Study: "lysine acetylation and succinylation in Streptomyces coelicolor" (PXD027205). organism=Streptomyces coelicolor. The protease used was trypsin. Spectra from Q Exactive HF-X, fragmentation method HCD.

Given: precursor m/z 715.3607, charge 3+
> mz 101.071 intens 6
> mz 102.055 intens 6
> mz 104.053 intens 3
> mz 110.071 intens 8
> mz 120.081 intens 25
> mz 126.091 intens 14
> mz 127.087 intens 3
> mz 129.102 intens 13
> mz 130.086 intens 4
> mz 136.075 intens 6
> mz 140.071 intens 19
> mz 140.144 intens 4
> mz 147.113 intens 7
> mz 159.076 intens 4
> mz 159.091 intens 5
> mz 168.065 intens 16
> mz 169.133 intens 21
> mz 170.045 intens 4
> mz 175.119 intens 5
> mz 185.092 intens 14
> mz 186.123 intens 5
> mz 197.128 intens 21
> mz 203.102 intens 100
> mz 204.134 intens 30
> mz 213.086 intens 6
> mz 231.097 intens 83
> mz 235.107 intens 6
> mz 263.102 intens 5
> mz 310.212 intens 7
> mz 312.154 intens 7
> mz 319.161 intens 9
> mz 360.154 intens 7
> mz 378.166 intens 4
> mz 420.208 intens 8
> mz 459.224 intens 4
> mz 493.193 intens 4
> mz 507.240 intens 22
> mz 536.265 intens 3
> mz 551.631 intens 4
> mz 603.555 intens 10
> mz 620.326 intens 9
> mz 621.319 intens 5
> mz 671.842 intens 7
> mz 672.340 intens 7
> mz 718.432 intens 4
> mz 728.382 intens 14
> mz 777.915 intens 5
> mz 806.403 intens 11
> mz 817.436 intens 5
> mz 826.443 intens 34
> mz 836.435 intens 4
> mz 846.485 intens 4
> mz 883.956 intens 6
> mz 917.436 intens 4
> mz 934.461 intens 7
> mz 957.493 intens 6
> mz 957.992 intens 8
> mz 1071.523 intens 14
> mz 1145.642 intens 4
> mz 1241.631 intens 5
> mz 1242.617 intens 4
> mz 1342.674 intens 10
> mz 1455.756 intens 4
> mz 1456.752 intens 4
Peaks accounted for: 101.071 (immonium Q), 102.055 (immonium E), 110.071 (immonium H), 120.081 (immonium F), 126.091 (immonium K(ac)-NH3), 129.102 (y_1-H2O+), 130.086 (y_1-NH3+), 147.113 (y_1+), 159.091 (immonium W), 169.133 (PV-CO internal), 186.123 (y_2-H2O+), 197.128 (PV internal), 203.102 (a_2+), 204.134 (y_2+), 213.086 (b_2-H2O+), 231.097 (b_2+), 235.107 (FD-CO internal), 263.102 (FD internal), 310.212 (PVL internal), 312.154 (DPV internal), 319.161 (y_3+), 360.154 (b_3-H2O+), 378.166 (b_3+), 420.208 (y_4+), 459.224 (y_8-NH3++), 493.193 (b_4+), 507.240 (y_5+), 536.265 (y_9++), 620.326 (y_6+), 621.319 (y_10++), 671.842 (y_11++), 672.340 (y_11++ iso1), 728.382 (y_12++), 777.915 (y_13++), 806.403 (y_7+), 817.436 (y_14-H2O++), 826.443 (y_14++), 883.956 (y_15++), 917.436 (y_8-NH3+), 934.461 (y_8+), 957.493 (y_16++), 957.992 (y_16++ iso1), 1071.523 (y_9+), 1241.631 (y_10+), 1342.674 (y_11+), 1455.756 (y_12+), 1456.752 (y_12+ iso1)
Possible identities:
  TEFDPVLTK(+42.01)HQWLSTDGK [0.99]
Modified residues: acetylation on K9 | Elemental formula: C97H146N24O31 | Bonds covered: 16 of 17 | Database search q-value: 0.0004 | Protein: ATPase PglY (pglY, O86682) | Position in protein: 102-119 | Neutral mass: 2143.060 Da | Stretches of unproven order: T1-E2